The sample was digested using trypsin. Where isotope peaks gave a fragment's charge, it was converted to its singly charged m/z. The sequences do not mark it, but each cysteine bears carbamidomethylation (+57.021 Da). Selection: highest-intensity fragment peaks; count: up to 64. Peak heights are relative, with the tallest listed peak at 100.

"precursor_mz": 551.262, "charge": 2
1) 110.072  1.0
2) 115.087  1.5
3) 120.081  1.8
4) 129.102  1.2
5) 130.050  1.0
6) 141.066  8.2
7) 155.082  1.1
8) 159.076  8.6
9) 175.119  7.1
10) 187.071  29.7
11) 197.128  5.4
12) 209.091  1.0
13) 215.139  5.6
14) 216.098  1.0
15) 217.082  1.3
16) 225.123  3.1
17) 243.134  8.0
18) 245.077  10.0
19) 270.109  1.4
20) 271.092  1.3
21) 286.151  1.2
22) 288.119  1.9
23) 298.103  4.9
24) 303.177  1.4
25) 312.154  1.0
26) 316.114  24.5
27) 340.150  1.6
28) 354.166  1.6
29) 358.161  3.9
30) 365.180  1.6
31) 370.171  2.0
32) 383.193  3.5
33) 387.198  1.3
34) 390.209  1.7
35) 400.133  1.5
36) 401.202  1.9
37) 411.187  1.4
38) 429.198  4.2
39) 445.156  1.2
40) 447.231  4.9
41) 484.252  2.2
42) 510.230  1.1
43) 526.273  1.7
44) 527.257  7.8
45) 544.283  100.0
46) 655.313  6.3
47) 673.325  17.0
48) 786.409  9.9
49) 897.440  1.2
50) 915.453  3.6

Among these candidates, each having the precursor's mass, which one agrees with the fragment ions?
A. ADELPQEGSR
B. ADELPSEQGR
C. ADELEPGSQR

Choice C (ADELEPGSQR).

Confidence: 0.99
Assignments: [(155.082, "internal PG"), (159.076, "a2"), (175.119, "y1"), (187.071, "b2"), (215.139, "internal EL-CO"), (216.098, "internal SQ"), (217.082, "internal DE-CO"), (225.123, "internal EL-H2O"), (243.134, "internal EL"), (245.077, "internal DE"), (286.151, "y2-NH3"), (288.119, "a3"), (298.103, "b3-H2O"), (303.177, "y2"), (316.114, "b3"), (340.150, "internal DEL-H2O"), (358.161, "internal DEL"), (370.171, "internal PGSQ"), (390.209, "y3"), (401.202, "a4"), (411.187, "b4-H2O"), (429.198, "b4"), (447.231, "y4"), (526.273, "y5-H2O"), (527.257, "y5-NH3"), (544.283, "y5"), (655.313, "y6-H2O"), (673.325, "y6"), (786.409, "y7"), (897.440, "y8-H2O"), (915.453, "y8")]